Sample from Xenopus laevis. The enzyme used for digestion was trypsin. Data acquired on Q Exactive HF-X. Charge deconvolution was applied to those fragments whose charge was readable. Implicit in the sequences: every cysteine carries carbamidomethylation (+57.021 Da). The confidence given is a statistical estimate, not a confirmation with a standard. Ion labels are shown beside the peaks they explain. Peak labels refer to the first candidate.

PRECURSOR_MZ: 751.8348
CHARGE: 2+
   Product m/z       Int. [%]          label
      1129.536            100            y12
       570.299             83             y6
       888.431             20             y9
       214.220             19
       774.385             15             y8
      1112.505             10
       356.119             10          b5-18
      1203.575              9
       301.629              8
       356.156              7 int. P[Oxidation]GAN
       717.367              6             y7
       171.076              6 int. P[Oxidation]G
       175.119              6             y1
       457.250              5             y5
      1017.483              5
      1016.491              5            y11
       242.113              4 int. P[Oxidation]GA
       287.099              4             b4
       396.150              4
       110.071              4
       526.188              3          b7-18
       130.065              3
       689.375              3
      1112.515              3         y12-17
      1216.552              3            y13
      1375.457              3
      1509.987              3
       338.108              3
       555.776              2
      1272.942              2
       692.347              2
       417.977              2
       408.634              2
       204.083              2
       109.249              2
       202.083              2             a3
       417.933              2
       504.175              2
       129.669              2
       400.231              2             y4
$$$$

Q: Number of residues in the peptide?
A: Peptide length = 17 residues.

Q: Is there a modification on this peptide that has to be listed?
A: Yes, it is modified: oxidation on P6 and oxidation on P12.

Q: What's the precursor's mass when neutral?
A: 1501.655 Da, obtained as 2 × (m/z − 1.00728).

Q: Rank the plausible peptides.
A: GDGGSP[Oxidation]GANGFP[Oxidation]GPAGR
Conf.: probable, 90%
Competing matches: n/a